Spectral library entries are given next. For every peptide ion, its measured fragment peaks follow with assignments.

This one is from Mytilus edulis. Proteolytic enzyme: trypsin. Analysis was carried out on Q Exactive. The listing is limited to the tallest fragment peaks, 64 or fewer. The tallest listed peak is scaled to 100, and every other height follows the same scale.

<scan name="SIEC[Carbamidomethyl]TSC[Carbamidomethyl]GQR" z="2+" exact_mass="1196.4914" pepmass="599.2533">
<msms>
<ion moz="173.1282" RelativeIntensity="100" label="a2"/>
<ion moz="997.3834" RelativeIntensity="58" label="y8"/>
<ion moz="110.0714" RelativeIntensity="50"/>
<ion moz="868.3372" RelativeIntensity="41" label="y7"/>
<ion moz="129.1023" RelativeIntensity="31"/>
<ion moz="708.3089" RelativeIntensity="30" label="y6"/>
<ion moz="84.0811" RelativeIntensity="26"/>
<ion moz="607.2622" RelativeIntensity="25" label="y5"/>
<ion moz="86.0967" RelativeIntensity="24" label="imm(L/I)"/>
<ion moz="201.1227" RelativeIntensity="22" label="b2"/>
<ion moz="360.1974" RelativeIntensity="13" label="y3"/>
<ion moz="84.0446" RelativeIntensity="13" label="imm(E-H2O)"/>
<ion moz="175.1182" RelativeIntensity="13" label="y1"/>
<ion moz="102.0546" RelativeIntensity="10" label="imm(E)"/>
<ion moz="147.1126" RelativeIntensity="7"/>
<ion moz="520.2276" RelativeIntensity="7" label="y4"/>
<ion moz="709.3037" RelativeIntensity="6"/>
<ion moz="284.1713" RelativeIntensity="6"/>
<ion moz="101.0708" RelativeIntensity="6" label="imm(Q)"/>
<ion moz="130.0860" RelativeIntensity="6"/>
<ion moz="730.4169" RelativeIntensity="5"/>
<ion moz="92.1115" RelativeIntensity="5"/>
<ion moz="867.4844" RelativeIntensity="5"/>
<ion moz="156.0755" RelativeIntensity="5"/>
<ion moz="272.0690" RelativeIntensity="4" label="internal EC[Carbamidomethyl]-H2O"/>
<ion moz="1228.3425" RelativeIntensity="4"/>
<ion moz="87.0555" RelativeIntensity="4"/>
<ion moz="171.0762" RelativeIntensity="4"/>
<ion moz="653.3104" RelativeIntensity="4"/>
<ion moz="290.0810" RelativeIntensity="4" label="internal EC[Carbamidomethyl]"/>
<ion moz="289.5916" RelativeIntensity="4"/>
<ion moz="468.1818" RelativeIntensity="4"/>
<ion moz="581.2680" RelativeIntensity="4"/>
<ion moz="92.1067" RelativeIntensity="4"/>
<ion moz="518.5102" RelativeIntensity="4"/>
<ion moz="870.3253" RelativeIntensity="3"/>
<ion moz="231.7904" RelativeIntensity="3"/>
<ion moz="517.4365" RelativeIntensity="3"/>
<ion moz="128.1073" RelativeIntensity="3"/>
<ion moz="168.6968" RelativeIntensity="3"/>
<ion moz="88.1148" RelativeIntensity="3"/>
</msms>
</scan>
Reliability: 0.99

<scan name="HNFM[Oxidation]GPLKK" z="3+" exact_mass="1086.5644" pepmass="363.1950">
<msms>
<ion moz="110.0713" RelativeIntensity="100" label="imm(H)"/>
<ion moz="129.1020" RelativeIntensity="71" label="y1-H2O"/>
<ion moz="84.0810" RelativeIntensity="56" label="imm(K-NH3)"/>
<ion moz="399.1769" RelativeIntensity="45" label="b3"/>
<ion moz="86.0966" RelativeIntensity="31" label="imm(L/I)"/>
<ion moz="252.1087" RelativeIntensity="27" label="b2"/>
<ion moz="381.1653" RelativeIntensity="25" label="b3-H2O"/>
<ion moz="147.1124" RelativeIntensity="20" label="y1"/>
<ion moz="175.1186" RelativeIntensity="18"/>
<ion moz="120.0806" RelativeIntensity="18" label="imm(F)"/>
<ion moz="130.0860" RelativeIntensity="17" label="y1-NH3"/>
<ion moz="155.0811" RelativeIntensity="14" label="internal GP"/>
<ion moz="256.1239" RelativeIntensity="13"/>
<ion moz="304.6497" RelativeIntensity="13"/>
<ion moz="489.2213" RelativeIntensity="12"/>
<ion moz="740.3683" RelativeIntensity="12"/>
<ion moz="272.1702" RelativeIntensity="12"/>
<ion moz="439.2172" RelativeIntensity="12"/>
<ion moz="542.3651" RelativeIntensity="12" label="y5"/>
<ion moz="275.2064" RelativeIntensity="11" label="y2"/>
<ion moz="341.8627" RelativeIntensity="10" label="precursor-CH4SO+++"/>
<ion moz="183.1488" RelativeIntensity="9" label="internal PL-CO"/>
<ion moz="173.1277" RelativeIntensity="9"/>
<ion moz="385.2551" RelativeIntensity="9"/>
<ion moz="127.0864" RelativeIntensity="9" label="internal GP-CO"/>
<ion moz="554.3029" RelativeIntensity="9"/>
<ion moz="234.1442" RelativeIntensity="8"/>
<ion moz="185.1649" RelativeIntensity="8"/>
<ion moz="485.3440" RelativeIntensity="8" label="y4"/>
<ion moz="255.1450" RelativeIntensity="7"/>
<ion moz="227.6125" RelativeIntensity="7"/>
<ion moz="171.0759" RelativeIntensity="7"/>
<ion moz="288.2024" RelativeIntensity="7"/>
<ion moz="133.0428" RelativeIntensity="7"/>
<ion moz="193.1086" RelativeIntensity="7"/>
<ion moz="388.2897" RelativeIntensity="6" label="y3"/>
<ion moz="242.1861" RelativeIntensity="6" label="internal LK"/>
<ion moz="603.2321" RelativeIntensity="6" label="b5"/>
<ion moz="207.0869" RelativeIntensity="5"/>
<ion moz="669.3278" RelativeIntensity="5"/>
<ion moz="209.1025" RelativeIntensity="5"/>
<ion moz="243.1755" RelativeIntensity="5" label="y4++"/>
<ion moz="411.1808" RelativeIntensity="5"/>
<ion moz="273.6092" RelativeIntensity="5" label="b4++"/>
<ion moz="675.3234" RelativeIntensity="5"/>
<ion moz="293.1468" RelativeIntensity="5"/>
<ion moz="101.1074" RelativeIntensity="5" label="imm(K)"/>
<ion moz="116.0163" RelativeIntensity="5"/>
<ion moz="84.0447" RelativeIntensity="5"/>
<ion moz="222.6439" RelativeIntensity="5"/>
<ion moz="166.0607" RelativeIntensity="5"/>
<ion moz="136.0754" RelativeIntensity="5"/>
<ion moz="102.0549" RelativeIntensity="5"/>
<ion moz="539.2353" RelativeIntensity="4" label="b5-CH4SO"/>
<ion moz="241.6100" RelativeIntensity="4"/>
<ion moz="448.2394" RelativeIntensity="4"/>
<ion moz="234.1218" RelativeIntensity="4"/>
<ion moz="572.3380" RelativeIntensity="4"/>
<ion moz="211.1437" RelativeIntensity="4" label="internal PL"/>
<ion moz="83.0607" RelativeIntensity="4"/>
<ion moz="268.1652" RelativeIntensity="4" label="internal GPL"/>
<ion moz="481.1876" RelativeIntensity="4"/>
<ion moz="251.0469" RelativeIntensity="4"/>
<ion moz="370.6869" RelativeIntensity="3"/>
</msms>
</scan>
Reliability: 0.99

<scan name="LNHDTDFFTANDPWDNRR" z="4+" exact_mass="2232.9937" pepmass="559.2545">
<msms>
<ion moz="422.2129" RelativeIntensity="100" label="y6++"/>
<ion moz="622.7888" RelativeIntensity="25" label="y10++"/>
<ion moz="696.2974" RelativeIntensity="19" label="b6"/>
<ion moz="572.2649" RelativeIntensity="14" label="y9++"/>
<ion moz="826.3936" RelativeIntensity="13" label="y6-NH3"/>
<ion moz="843.3558" RelativeIntensity="12" label="b7"/>
<ion moz="769.3678" RelativeIntensity="10"/>
<ion moz="687.3168" RelativeIntensity="10" label="y11-H2O++"/>
<ion moz="413.6998" RelativeIntensity="9" label="y6-NH3++"/>
<ion moz="175.1182" RelativeIntensity="9" label="y1"/>
<ion moz="469.1664" RelativeIntensity="8" label="internal HDTD"/>
<ion moz="445.2608" RelativeIntensity="8" label="y3"/>
<ion moz="729.3367" RelativeIntensity="7" label="y5-NH3"/>
<ion moz="223.1340" RelativeIntensity="7" label="y3++"/>
<ion moz="536.7477" RelativeIntensity="6" label="y8++"/>
<ion moz="543.2612" RelativeIntensity="6" label="y4-NH3"/>
<ion moz="696.8235" RelativeIntensity="6"/>
<ion moz="399.1648" RelativeIntensity="6" label="internal DPW"/>
<ion moz="253.0916" RelativeIntensity="5" label="internal HD"/>
<ion moz="768.3608" RelativeIntensity="5"/>
<ion moz="201.1229" RelativeIntensity="5"/>
<ion moz="428.2345" RelativeIntensity="5" label="y3-NH3"/>
<ion moz="815.3627" RelativeIntensity="5" label="a7"/>
<ion moz="583.2021" RelativeIntensity="4"/>
<ion moz="252.1076" RelativeIntensity="4" label="internal NH"/>
<ion moz="679.2690" RelativeIntensity="4" label="b6-NH3"/>
<ion moz="480.2173" RelativeIntensity="4" label="b4"/>
<ion moz="825.3860" RelativeIntensity="4"/>
<ion moz="827.3799" RelativeIntensity="4"/>
<ion moz="715.3878" RelativeIntensity="4"/>
<ion moz="365.1930" RelativeIntensity="4" label="b3"/>
<ion moz="556.2844" RelativeIntensity="4"/>
<ion moz="986.5450" RelativeIntensity="4"/>
<ion moz="887.4924" RelativeIntensity="3"/>
<ion moz="399.6754" RelativeIntensity="3"/>
<ion moz="932.4272" RelativeIntensity="3"/>
<ion moz="798.3411" RelativeIntensity="3"/>
<ion moz="669.3049" RelativeIntensity="3" label="internal PWDNR"/>
<ion moz="235.0812" RelativeIntensity="3"/>
<ion moz="661.2477" RelativeIntensity="3"/>
<ion moz="373.6883" RelativeIntensity="3" label="y5++"/>
<ion moz="251.1005" RelativeIntensity="3"/>
<ion moz="892.4138" RelativeIntensity="3"/>
<ion moz="581.2634" RelativeIntensity="3" label="b5"/>
<ion moz="157.1329" RelativeIntensity="3"/>
<ion moz="203.1016" RelativeIntensity="3"/>
<ion moz="678.2830" RelativeIntensity="3" label="b6-H2O"/>
<ion moz="672.3127" RelativeIntensity="3"/>
<ion moz="886.5199" RelativeIntensity="3"/>
<ion moz="697.8367" RelativeIntensity="2"/>
<ion moz="578.3267" RelativeIntensity="2"/>
<ion moz="730.2764" RelativeIntensity="2"/>
<ion moz="289.1611" RelativeIntensity="2"/>
<ion moz="159.0910" RelativeIntensity="2" label="imm(W)"/>
<ion moz="451.1579" RelativeIntensity="2"/>
<ion moz="284.1378" RelativeIntensity="2" label="internal PW"/>
<ion moz="348.1663" RelativeIntensity="2" label="b3-NH3"/>
<ion moz="256.1432" RelativeIntensity="2" label="internal PW-CO"/>
<ion moz="171.1122" RelativeIntensity="2"/>
<ion moz="367.1338" RelativeIntensity="2" label="internal NHD"/>
<ion moz="173.0912" RelativeIntensity="2" label="internal TA"/>
<ion moz="616.2327" RelativeIntensity="2"/>
<ion moz="1115.5824" RelativeIntensity="2"/>
<ion moz="229.1171" RelativeIntensity="2"/>
</msms>
</scan>
Reliability: 0.99

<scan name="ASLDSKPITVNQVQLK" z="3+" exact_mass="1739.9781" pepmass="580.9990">
<msms>
<ion moz="129.1016" RelativeIntensity="100" label="y1-H2O"/>
<ion moz="1139.6721" RelativeIntensity="60" label="y10"/>
<ion moz="729.4240" RelativeIntensity="44" label="y6"/>
<ion moz="136.0749" RelativeIntensity="41"/>
<ion moz="430.2271" RelativeIntensity="38"/>
<ion moz="869.3679" RelativeIntensity="38"/>
<ion moz="218.1489" RelativeIntensity="30"/>
<ion moz="173.1274" RelativeIntensity="28"/>
<ion moz="642.3018" RelativeIntensity="26"/>
<ion moz="213.0856" RelativeIntensity="26"/>
<ion moz="216.1332" RelativeIntensity="22"/>
<ion moz="929.5374" RelativeIntensity="20" label="y8"/>
<ion moz="147.1118" RelativeIntensity="20" label="y1"/>
<ion moz="487.3205" RelativeIntensity="19" label="y4"/>
<ion moz="243.1074" RelativeIntensity="19"/>
<ion moz="328.1113" RelativeIntensity="18"/>
<ion moz="371.2261" RelativeIntensity="17" label="y3-NH3"/>
<ion moz="159.0753" RelativeIntensity="17" label="b2"/>
<ion moz="828.4904" RelativeIntensity="16" label="y7"/>
<ion moz="265.1162" RelativeIntensity="16"/>
<ion moz="183.1476" RelativeIntensity="16"/>
<ion moz="201.1223" RelativeIntensity="15"/>
<ion moz="159.0907" RelativeIntensity="15"/>
<ion moz="284.1237" RelativeIntensity="15"/>
<ion moz="130.0857" RelativeIntensity="14" label="y1-NH3"/>
<ion moz="130.0646" RelativeIntensity="14"/>
<ion moz="388.2534" RelativeIntensity="13" label="y3"/>
<ion moz="342.1759" RelativeIntensity="13" label="internal VNQ"/>
<ion moz="1122.6454" RelativeIntensity="13" label="y10-NH3"/>
<ion moz="456.2055" RelativeIntensity="12" label="b5-H2O"/>
<ion moz="131.0806" RelativeIntensity="12" label="a2"/>
<ion moz="595.2966" RelativeIntensity="12"/>
<ion moz="313.1491" RelativeIntensity="11" label="internal DSK-H2O"/>
<ion moz="226.1170" RelativeIntensity="11"/>
<ion moz="615.3782" RelativeIntensity="10" label="y5"/>
<ion moz="370.2427" RelativeIntensity="10" label="y3-H2O"/>
<ion moz="312.1888" RelativeIntensity="9" label="internal PIT"/>
<ion moz="448.2331" RelativeIntensity="9"/>
<ion moz="755.3259" RelativeIntensity="9"/>
<ion moz="183.1116" RelativeIntensity="9"/>
<ion moz="412.2160" RelativeIntensity="9"/>
<ion moz="198.1228" RelativeIntensity="8"/>
<ion moz="229.1166" RelativeIntensity="8"/>
<ion moz="294.1795" RelativeIntensity="8" label="internal PIT-H2O"/>
<ion moz="653.3648" RelativeIntensity="8"/>
<ion moz="895.4842" RelativeIntensity="8" label="b9-H2O"/>
<ion moz="228.1328" RelativeIntensity="8"/>
<ion moz="598.3545" RelativeIntensity="7" label="y5-NH3"/>
<ion moz="712.3937" RelativeIntensity="7" label="y6-NH3"/>
<ion moz="260.1954" RelativeIntensity="7" label="y2"/>
<ion moz="364.1589" RelativeIntensity="7"/>
<ion moz="185.0906" RelativeIntensity="7"/>
<ion moz="244.1278" RelativeIntensity="7"/>
<ion moz="735.4125" RelativeIntensity="7" label="y13++"/>
<ion moz="331.1589" RelativeIntensity="7" label="internal DSK"/>
<ion moz="880.5510" RelativeIntensity="7"/>
<ion moz="175.1178" RelativeIntensity="7"/>
<ion moz="335.1483" RelativeIntensity="7"/>
<ion moz="141.1016" RelativeIntensity="7"/>
<ion moz="998.4097" RelativeIntensity="7"/>
<ion moz="199.1063" RelativeIntensity="7"/>
<ion moz="316.1484" RelativeIntensity="7" label="internal SLD"/>
<ion moz="226.1531" RelativeIntensity="7"/>
<ion moz="211.1439" RelativeIntensity="7"/>
</msms>
</scan>
Reliability: 0.99

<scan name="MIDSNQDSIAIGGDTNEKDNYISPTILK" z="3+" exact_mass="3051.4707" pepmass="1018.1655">
<msms>
<ion moz="1368.7083" RelativeIntensity="100"/>
<ion moz="1043.5457" RelativeIntensity="26"/>
<ion moz="555.3121" RelativeIntensity="19"/>
<ion moz="1538.8118" RelativeIntensity="16"/>
<ion moz="685.3583" RelativeIntensity="16"/>
<ion moz="217.1363" RelativeIntensity="15" label="a2"/>
<ion moz="684.8567" RelativeIntensity="14"/>
<ion moz="571.3826" RelativeIntensity="12" label="y5"/>
<ion moz="858.4292" RelativeIntensity="11"/>
<ion moz="658.4111" RelativeIntensity="11" label="y6"/>
<ion moz="933.4694" RelativeIntensity="9" label="y17++ M+1"/>
<ion moz="456.2443" RelativeIntensity="9"/>
<ion moz="1025.5319" RelativeIntensity="8" label="y19++ M+1"/>
<ion moz="569.3286" RelativeIntensity="7"/>
<ion moz="1864.9224" RelativeIntensity="7" label="y17"/>
<ion moz="385.2079" RelativeIntensity="7"/>
<ion moz="668.3982" RelativeIntensity="7"/>
<ion moz="932.9643" RelativeIntensity="7" label="y17++"/>
<ion moz="1158.5768" RelativeIntensity="7"/>
<ion moz="357.1744" RelativeIntensity="6"/>
<ion moz="1025.0344" RelativeIntensity="5" label="y19++"/>
<ion moz="990.0146" RelativeIntensity="5" label="y18++ M+1"/>
<ion moz="1351.6952" RelativeIntensity="5"/>
<ion moz="511.2848" RelativeIntensity="5"/>
<ion moz="314.1706" RelativeIntensity="5"/>
<ion moz="1163.6378" RelativeIntensity="4" label="y10"/>
<ion moz="399.2246" RelativeIntensity="4" label="internal ISPT"/>
<ion moz="527.3160" RelativeIntensity="4"/>
<ion moz="453.2680" RelativeIntensity="4"/>
<ion moz="445.1661" RelativeIntensity="4" label="internal DSNQ"/>
<ion moz="771.4942" RelativeIntensity="4" label="y7"/>
<ion moz="260.1956" RelativeIntensity="4" label="y2"/>
<ion moz="1481.7955" RelativeIntensity="3"/>
<ion moz="1048.5967" RelativeIntensity="3" label="y9"/>
<ion moz="360.1577" RelativeIntensity="3" label="b3"/>
<ion moz="1350.6943" RelativeIntensity="3"/>
<ion moz="801.4065" RelativeIntensity="3"/>
<ion moz="1159.5592" RelativeIntensity="3"/>
<ion moz="770.4069" RelativeIntensity="3"/>
<ion moz="470.2578" RelativeIntensity="3"/>
<ion moz="2050.0269" RelativeIntensity="3"/>
<ion moz="640.3960" RelativeIntensity="3" label="y6-H2O"/>
<ion moz="286.1388" RelativeIntensity="3" label="internal SPT"/>
<ion moz="1125.5852" RelativeIntensity="3"/>
<ion moz="934.5560" RelativeIntensity="3" label="y8"/>
<ion moz="1291.7067" RelativeIntensity="3"/>
<ion moz="245.1302" RelativeIntensity="3" label="b2"/>
<ion moz="304.1607" RelativeIntensity="3"/>
<ion moz="1271.6403" RelativeIntensity="3"/>
<ion moz="410.1279" RelativeIntensity="2"/>
<ion moz="919.9880" RelativeIntensity="2"/>
<ion moz="769.9096" RelativeIntensity="2"/>
<ion moz="1479.6851" RelativeIntensity="2"/>
<ion moz="989.5076" RelativeIntensity="2" label="y18++"/>
<ion moz="862.4707" RelativeIntensity="2"/>
<ion moz="1182.5834" RelativeIntensity="2" label="y22++"/>
<ion moz="1405.1893" RelativeIntensity="2"/>
<ion moz="341.2191" RelativeIntensity="2"/>
<ion moz="1979.0383" RelativeIntensity="2"/>
<ion moz="1808.9104" RelativeIntensity="2"/>
<ion moz="300.1539" RelativeIntensity="2"/>
<ion moz="1652.8781" RelativeIntensity="2"/>
<ion moz="428.1421" RelativeIntensity="2"/>
<ion moz="498.2897" RelativeIntensity="1"/>
</msms>
</scan>
Reliability: 0.99